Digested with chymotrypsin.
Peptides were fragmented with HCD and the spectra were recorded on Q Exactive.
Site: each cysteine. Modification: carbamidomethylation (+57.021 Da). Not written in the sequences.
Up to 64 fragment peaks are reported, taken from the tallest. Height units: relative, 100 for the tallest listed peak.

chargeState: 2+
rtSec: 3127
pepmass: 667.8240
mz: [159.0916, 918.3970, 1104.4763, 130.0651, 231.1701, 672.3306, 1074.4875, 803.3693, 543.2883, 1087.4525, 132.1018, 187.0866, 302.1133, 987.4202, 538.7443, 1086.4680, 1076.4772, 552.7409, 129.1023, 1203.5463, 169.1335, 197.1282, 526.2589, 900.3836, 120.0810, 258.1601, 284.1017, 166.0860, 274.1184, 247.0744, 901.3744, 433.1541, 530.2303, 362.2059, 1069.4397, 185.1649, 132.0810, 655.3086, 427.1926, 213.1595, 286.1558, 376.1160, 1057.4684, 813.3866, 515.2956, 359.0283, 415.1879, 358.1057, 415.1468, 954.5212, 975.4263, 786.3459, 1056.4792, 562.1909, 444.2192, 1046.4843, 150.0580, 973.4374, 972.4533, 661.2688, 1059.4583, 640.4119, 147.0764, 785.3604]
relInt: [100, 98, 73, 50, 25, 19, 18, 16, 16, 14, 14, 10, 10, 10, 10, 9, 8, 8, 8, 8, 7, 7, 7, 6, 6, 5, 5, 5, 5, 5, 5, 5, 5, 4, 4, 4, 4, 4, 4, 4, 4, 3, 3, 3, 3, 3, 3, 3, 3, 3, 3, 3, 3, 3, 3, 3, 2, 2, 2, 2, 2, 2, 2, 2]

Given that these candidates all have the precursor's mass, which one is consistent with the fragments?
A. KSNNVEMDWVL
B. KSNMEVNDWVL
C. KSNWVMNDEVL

Select A (KSNNVEMDWVL). Matched ions (b and y): 10 for A, 7 for B and 6 for C.

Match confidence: 99%
Assignments: y1 (132.1018); immonium W (159.0916); y2-H2O (213.1595); y2 (231.1701); internal-MD (247.0744); internal-WV-CO (258.1601); internal-DW-CO (274.1184); internal-WV (286.1558); internal-DW (302.1133); internal-EMD-H2O (358.1057); internal-EMD (376.1160); b4-NH3 (427.1926); internal-MDW (433.1541); b4 (444.2192); a5 (515.2956); b5-NH3 (526.2589); b5 (543.2883); b9 2+ (552.7409); b6-NH3 (655.3086); b6 (672.3306); b7-H2O (785.3604); b7-NH3 (786.3459); b7 (803.3693); b8-H2O (900.3836); b8-NH3 (901.3744); b8 (918.3970); a9 (1076.4772); b9-H2O (1086.4680); b9-NH3 (1087.4525); b9 (1104.4763); b10 (1203.5463)